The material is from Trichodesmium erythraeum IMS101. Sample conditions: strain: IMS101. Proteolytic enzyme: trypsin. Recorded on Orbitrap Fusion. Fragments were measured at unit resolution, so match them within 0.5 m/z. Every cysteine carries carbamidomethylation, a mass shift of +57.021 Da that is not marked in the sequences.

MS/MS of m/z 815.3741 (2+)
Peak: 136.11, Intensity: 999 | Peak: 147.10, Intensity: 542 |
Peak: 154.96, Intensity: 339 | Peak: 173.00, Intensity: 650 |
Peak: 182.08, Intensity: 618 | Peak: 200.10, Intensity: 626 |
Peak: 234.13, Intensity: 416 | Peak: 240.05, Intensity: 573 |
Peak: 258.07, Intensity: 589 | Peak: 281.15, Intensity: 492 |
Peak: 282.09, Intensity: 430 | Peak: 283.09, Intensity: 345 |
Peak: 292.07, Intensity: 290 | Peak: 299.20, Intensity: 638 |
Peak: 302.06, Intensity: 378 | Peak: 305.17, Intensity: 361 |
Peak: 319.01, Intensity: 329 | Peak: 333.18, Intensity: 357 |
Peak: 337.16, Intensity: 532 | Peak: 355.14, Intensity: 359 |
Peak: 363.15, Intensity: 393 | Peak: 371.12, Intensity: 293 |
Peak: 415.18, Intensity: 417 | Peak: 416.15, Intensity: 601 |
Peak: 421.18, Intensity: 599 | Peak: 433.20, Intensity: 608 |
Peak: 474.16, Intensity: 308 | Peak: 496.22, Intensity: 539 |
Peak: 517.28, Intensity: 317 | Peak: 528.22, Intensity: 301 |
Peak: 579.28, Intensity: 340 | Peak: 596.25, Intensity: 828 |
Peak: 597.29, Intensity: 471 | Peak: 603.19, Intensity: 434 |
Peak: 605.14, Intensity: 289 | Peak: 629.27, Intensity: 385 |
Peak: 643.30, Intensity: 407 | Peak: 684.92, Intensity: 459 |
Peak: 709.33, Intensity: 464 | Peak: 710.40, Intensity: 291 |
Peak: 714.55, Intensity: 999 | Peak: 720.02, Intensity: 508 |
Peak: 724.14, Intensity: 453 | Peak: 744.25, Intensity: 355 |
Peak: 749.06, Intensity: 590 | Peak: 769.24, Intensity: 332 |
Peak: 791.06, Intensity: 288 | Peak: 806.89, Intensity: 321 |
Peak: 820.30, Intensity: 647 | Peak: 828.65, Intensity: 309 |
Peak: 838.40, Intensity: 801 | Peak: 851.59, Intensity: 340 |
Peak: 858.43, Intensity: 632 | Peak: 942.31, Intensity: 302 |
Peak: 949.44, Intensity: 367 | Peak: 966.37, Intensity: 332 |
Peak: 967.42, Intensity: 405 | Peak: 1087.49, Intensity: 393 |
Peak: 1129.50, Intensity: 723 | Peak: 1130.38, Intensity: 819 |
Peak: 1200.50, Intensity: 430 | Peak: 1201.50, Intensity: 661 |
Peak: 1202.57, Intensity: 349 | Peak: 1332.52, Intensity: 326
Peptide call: GDEQAYQELYQASK
Estimated probability: 0.99
Monoisotopic mass: 1628.7318 Da; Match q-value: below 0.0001; From protein: Peptidase S15 (Tery_0437, Q119C8)
Labelled peaks: y1 = 147.10 | y2 = 234.13 | y3 = 305.17 | y4 = 433.20 | y5 = 596.25 | y6 = 709.33 | y7 = 838.40 | y8 = 966.37 | y9 = 1129.50 | y10 = 1200.50 | b2 = 173.00 | b3 = 302.06 | b2-H2O = 154.96 | imm(Y) = 136.11